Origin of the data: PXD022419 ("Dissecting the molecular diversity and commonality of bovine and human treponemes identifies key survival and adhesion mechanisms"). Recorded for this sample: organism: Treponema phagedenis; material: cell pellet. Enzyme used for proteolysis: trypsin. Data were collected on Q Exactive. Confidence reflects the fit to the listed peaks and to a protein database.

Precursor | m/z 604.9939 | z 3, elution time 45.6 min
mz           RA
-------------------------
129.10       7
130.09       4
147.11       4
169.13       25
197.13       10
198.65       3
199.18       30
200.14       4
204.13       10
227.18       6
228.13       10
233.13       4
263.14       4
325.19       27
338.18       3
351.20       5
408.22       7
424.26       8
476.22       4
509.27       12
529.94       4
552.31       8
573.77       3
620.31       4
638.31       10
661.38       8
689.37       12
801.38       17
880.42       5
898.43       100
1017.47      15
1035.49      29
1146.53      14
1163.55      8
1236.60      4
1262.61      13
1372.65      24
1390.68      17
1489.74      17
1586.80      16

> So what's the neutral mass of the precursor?
1811.960 Da, the result of (m/z minus 1.00728) times 3.

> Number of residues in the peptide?
Residue count: 16.

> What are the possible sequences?
ILPVQVQHPYETGFGK
Match probability: 99%

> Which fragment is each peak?
129.10 = y1-H2O | 130.09 = y1-NH3 | 147.11 = y1 | 169.13 = internal PV-CO | 197.13 = internal PV | 199.18 = a2 | 200.14 = internal VQ-CO | 204.13 = y2 | 227.18 = b2 | 228.13 = internal VQ | 325.19 = internal PVQ | 351.20 = y3 | 408.22 = y4 | 424.26 = internal PVQV | 509.27 = y5 | 552.31 = internal PVQVQ | 573.77 = y10-NH3++ | 620.31 = y6-H2O | 638.31 = y6 | 689.37 = internal PVQVQH | 801.38 = y7 | 880.42 = y8-H2O | 898.43 = y8 | 1017.47 = y9-H2O | 1035.49 = y9 | 1146.53 = y10-NH3 | 1163.55 = y10 | 1262.61 = y11 | 1390.68 = y12 | 1489.74 = y13 | 1586.80 = y14

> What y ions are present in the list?
y1, y2, y3, y4, y5, y6, y7, y8, y9, y10, y11, y12, y13 and y14.